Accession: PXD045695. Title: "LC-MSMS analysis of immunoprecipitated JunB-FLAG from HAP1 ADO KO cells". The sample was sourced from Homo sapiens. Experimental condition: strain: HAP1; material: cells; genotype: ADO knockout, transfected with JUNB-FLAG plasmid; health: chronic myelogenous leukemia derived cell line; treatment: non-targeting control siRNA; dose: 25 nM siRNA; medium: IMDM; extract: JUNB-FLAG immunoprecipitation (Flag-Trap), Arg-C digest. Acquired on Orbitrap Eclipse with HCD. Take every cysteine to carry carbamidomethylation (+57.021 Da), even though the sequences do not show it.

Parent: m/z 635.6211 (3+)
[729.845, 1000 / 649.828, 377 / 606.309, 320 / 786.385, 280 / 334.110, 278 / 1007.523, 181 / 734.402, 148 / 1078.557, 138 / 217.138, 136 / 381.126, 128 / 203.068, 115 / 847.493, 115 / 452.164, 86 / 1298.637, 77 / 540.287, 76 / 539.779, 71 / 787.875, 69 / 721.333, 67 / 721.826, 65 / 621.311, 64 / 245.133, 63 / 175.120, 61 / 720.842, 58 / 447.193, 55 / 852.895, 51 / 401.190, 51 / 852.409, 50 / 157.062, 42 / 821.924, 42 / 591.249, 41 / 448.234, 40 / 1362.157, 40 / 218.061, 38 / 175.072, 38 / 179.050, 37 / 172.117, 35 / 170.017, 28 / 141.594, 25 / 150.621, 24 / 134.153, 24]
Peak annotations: 175.072 -> a2, 175.120 -> y1, 203.068 -> b2, 217.138 -> int(MI-CO), 218.061 -> int(CG), 245.133 -> int(MI), 334.110 -> b3, 381.126 -> int(CGY), 447.193 -> b4, 448.234 -> y4, 452.164 -> int(CGYA), 539.779 -> y10^2+, 606.309 -> y6, 621.311 -> y11^2+, 649.828 -> y12^2+, 720.842 -> y13-H2O^2+, 721.333 -> y13-NH3^2+, 729.845 -> y13^2+, 734.402 -> y7, 786.385 -> y14^2+, 847.493 -> y8, 1007.523 -> y9, 1078.557 -> y10, 1298.637 -> y12
Plausible peptides:
1. SDMICGYACLKGTAAMR [0.99]
Elemental formula: C77H129N23O25S4
Monoisotopic mass: 1903.8413 Da
Explained intensity: 85%
Residues whose order the peaks leave open: S1-D2, G12-T13, A14-M16